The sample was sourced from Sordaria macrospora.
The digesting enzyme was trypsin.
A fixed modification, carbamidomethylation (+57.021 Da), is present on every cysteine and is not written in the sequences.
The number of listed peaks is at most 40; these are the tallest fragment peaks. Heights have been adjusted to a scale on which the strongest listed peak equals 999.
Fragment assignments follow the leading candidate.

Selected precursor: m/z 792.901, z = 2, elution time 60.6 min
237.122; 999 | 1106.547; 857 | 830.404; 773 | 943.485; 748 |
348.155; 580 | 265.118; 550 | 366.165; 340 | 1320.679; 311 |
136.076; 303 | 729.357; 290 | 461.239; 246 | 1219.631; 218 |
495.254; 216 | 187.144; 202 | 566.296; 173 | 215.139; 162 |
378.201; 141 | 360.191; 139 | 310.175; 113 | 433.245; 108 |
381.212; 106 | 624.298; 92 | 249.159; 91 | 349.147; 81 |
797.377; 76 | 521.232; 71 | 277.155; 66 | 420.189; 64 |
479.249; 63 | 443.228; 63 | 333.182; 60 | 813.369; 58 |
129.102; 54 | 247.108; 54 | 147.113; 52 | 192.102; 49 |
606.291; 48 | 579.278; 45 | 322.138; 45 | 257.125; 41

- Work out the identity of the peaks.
  147.113 y1 +K, 310.175 y2 +Y, 381.212 y3 +A, 495.254 y4 +N, 566.296 y5 +A, 729.357 y6 +Y, 830.404 y7 +T, 943.485 y8 +I, 1106.547 y9 +Y, 1219.631 y10 +L, 1320.679 y11 +T, 265.118 b2 +TY, 366.165 b3 +T, 479.249 b4 +L, 129.102 y1-H2O, 813.369 y7-NH3, 247.108 b2-H2O, 348.155 b3-H2O, 461.239 b4-H2O, 624.298 b5-H2O, 237.122 a2, 187.144 TL-CO internal, 215.139 TL internal, 249.159 LY-CO internal, 257.125 ANA internal, 277.155 LY internal, 349.147 YAN internal, 360.191 YTL-H2O internal, 378.201 YTL internal, 420.189 YANA internal, 136.076 Y immonium

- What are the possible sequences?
  1) TYTLYITYANAYK (0.99)

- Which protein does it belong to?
  Autophagy-related protein 3 (SMACR_05399, A0A8S8ZMV5), residues 172 to 184.